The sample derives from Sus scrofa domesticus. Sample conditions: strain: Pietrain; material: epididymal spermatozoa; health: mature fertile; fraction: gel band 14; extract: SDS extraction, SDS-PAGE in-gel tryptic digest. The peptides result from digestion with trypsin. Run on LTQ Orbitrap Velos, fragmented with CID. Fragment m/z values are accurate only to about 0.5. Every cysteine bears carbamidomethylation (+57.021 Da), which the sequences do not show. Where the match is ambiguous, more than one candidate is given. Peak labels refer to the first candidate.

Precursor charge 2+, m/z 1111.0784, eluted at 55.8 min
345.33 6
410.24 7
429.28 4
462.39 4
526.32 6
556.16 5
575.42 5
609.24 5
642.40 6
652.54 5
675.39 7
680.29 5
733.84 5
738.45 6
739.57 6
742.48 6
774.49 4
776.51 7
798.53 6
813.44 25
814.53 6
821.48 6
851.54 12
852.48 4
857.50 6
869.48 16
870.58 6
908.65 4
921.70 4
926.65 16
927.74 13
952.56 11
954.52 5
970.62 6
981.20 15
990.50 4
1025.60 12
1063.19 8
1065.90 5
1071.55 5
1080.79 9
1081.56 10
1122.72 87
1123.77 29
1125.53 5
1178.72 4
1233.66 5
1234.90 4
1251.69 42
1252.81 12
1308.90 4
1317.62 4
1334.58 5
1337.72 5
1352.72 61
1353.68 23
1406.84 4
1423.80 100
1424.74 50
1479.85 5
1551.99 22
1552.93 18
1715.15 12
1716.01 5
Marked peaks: 742.48 y5, 813.44 y6, 926.65 y7, 1025.60 y8, 1122.72 y9, 1251.69 y10, 1352.72 y11, 1423.80 y12, 1551.99 y13, 776.51 y13^2, 1715.15 y14, 798.53 b6, 869.48 b7, 970.62 b8, 1479.85 b13, 1233.66 y10-H2O, 1406.84 y12-NH3, 981.20 y16-H2O^2, 851.54 b7-H2O, 952.56 b8-H2O, 1081.56 b9-H2O, 1178.72 b10-H2O, 642.40 a5, 1071.55 a9, 814.53 y6 iso1, 870.58 b7 iso1, 1123.77 y9 iso1, 1252.81 y10 iso1, 1353.68 y11 iso1, 1424.74 y12 iso1, 1552.93 y13 iso1, 1716.01 y14 iso1
Interpretation: LETYYKATEPVIAFYEKR [0.99]
Formula: C105H157N23O30
Monoisotopic mass: 2220.1467 Da
Precursor mass error: -2.0 ppm
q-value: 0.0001
Order not shown by the fragments: L1-Y4, F14-R18